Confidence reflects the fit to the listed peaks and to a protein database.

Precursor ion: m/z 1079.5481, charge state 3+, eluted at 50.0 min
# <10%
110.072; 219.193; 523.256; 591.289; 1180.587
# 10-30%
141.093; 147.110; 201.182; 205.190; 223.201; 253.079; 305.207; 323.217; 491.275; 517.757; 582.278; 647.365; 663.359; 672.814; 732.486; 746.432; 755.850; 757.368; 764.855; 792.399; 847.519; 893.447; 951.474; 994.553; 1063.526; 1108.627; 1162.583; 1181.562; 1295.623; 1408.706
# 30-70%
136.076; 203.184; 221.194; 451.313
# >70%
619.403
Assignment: (+304.21)-GETAETTSVDIGDGTNYINFDLPAK(+304.21) [0.99]
Mods: an iTRAQ 8-plex tag on the N-terminus and an iTRAQ 8-plex tag on K25 | Chemical formula: C127[13C]14H222N34[15N]2O50 | Intensity explained: 48% | Bonds covered: 12 of 24 | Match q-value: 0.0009 | Measured neutral mass: 3235.622 Da | Peptide ends: one end was not made by the enzyme
Fragment annotation:
m/z 136.076: imm(Y)
m/z 451.313: y1+
m/z 491.275: b2+
m/z 619.403: y3+
m/z 663.359: b4+
m/z 732.486: y4+
m/z 792.399: b5+
m/z 847.519: y5+
m/z 893.447: b6+
m/z 1063.526: b8-H2O+
m/z 1108.627: y7+
m/z 1162.583: b9-H2O+
m/z 1180.587: b9+
m/z 1295.623: b10+
m/z 1408.706: b11+

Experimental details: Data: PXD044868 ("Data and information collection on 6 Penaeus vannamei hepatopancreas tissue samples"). Taxon: Penaeus vannamei. Recorded for this sample: material: hepatopancreas; treatment: white spot syndrome virus infection; time: 12 h post infection. The enzyme used for digestion was trypsin. Acquisition instrument: Q Exactive HF.